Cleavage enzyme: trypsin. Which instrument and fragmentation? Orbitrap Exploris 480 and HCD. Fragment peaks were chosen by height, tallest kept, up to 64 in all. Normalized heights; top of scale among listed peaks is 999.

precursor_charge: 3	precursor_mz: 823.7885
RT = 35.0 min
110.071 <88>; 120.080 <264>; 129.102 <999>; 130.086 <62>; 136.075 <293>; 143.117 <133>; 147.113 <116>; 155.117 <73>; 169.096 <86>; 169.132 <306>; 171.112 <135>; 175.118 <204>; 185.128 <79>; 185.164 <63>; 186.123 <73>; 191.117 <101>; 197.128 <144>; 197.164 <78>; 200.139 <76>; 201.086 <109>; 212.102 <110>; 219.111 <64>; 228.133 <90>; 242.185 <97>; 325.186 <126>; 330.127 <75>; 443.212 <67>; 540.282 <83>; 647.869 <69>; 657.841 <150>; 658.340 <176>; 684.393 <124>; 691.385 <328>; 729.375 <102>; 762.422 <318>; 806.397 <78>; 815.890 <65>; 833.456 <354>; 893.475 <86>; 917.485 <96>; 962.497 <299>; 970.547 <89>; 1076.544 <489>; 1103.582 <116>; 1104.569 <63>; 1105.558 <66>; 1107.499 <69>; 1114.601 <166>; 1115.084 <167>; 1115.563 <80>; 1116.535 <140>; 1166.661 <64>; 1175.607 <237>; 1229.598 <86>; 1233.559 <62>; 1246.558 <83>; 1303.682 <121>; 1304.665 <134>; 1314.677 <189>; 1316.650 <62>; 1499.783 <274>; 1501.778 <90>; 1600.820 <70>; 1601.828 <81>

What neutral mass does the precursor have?
2468.344 Da, found by subtracting 1.00728 from the m/z and multiplying the difference by 3.

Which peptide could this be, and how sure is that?
KIAEEIGKTPVQVNEAAGFVVNR
Certainty: 99%

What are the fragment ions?
y1 at 175.12, y6 at 691.39, y7 at 762.42, y8 at 833.46, y9 at 962.50, y10 at 1076.54, y11 at 1175.61, y12 at 1303.68, y14 at 1499.78, y15 at 1600.82, y17^2+ at 893.48, y21^2+ at 1114.60, b2 at 242.19, b6 at 684.39, b9 at 970.55, b11 at 1166.66, b12^2+ at 647.87, y21-H2O^2+ at 1105.56, int(PVQ) at 325.19, int(AEE) at 330.13, int(IAEE) at 443.21, imm. F at 120.08, y15 isotope at 1601.83

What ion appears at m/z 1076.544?
The peak at m/z 1076.544 is the ion y10, which here means the last 10 residues (NEAAGFVVNR), charge 1+.

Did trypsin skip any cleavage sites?
The sequence shows 2: after K1 and K8.

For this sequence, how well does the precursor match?
Calculated m/z 823.7869 implies an error of +2.0 ppm.

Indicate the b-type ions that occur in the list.
b2, b6, b9, b11 and b12.